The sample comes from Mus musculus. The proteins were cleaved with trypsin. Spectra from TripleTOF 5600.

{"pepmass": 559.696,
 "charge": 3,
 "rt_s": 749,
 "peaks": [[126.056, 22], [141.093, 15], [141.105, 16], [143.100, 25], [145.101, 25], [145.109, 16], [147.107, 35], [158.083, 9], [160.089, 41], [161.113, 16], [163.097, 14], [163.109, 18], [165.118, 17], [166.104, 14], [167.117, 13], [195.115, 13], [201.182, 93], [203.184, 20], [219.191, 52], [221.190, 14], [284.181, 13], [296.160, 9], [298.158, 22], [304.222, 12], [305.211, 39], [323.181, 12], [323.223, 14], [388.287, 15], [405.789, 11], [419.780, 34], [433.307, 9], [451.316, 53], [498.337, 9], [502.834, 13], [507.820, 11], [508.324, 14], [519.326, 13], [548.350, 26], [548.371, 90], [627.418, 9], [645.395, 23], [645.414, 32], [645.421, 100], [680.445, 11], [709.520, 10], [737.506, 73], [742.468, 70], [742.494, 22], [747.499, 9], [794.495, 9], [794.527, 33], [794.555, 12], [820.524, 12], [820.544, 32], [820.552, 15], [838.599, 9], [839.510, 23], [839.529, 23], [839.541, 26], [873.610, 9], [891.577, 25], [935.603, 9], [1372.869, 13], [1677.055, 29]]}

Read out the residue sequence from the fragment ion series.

The precursor, m/z 559.696 with charge state 3+, has neutral mass 1676.066 Da.

y ladder, starting at 19.018 for water plus a proton, read from the C-terminus:
y1 451.316: +432.298 = K(+304.21)
y2 548.371: +97.055 = P
y3 645.421: +97.050 = P
y4 742.468: +97.047 = P
y5 839.529: +97.061 = P
Remainder from the last y ion to MH+: 837.54 = tentatively K(+304.21) + T, after taking off the terminal +304.21, order unknown

Result: (837.54 Da)PPPPK(+304.21), incomplete where a mass is shown.

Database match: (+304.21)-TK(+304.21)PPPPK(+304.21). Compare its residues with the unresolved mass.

(+304.21)-TK(+304.21) weighs 837.553, for the gap of 837.54.
The whole peptide comes to 1676.075 Da, against 1676.066 measured.

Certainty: 98%
Marked peaks: 451.316: y1, 548.371: y2, 645.421: y3, 742.468: y4, 839.529: y5, 419.780: b2(2+), 935.603: b3, 433.307: y1-18, 820.552: b2-18, 507.820: b4-18(2+), 508.324: b4-17(2+), 305.211: intact tag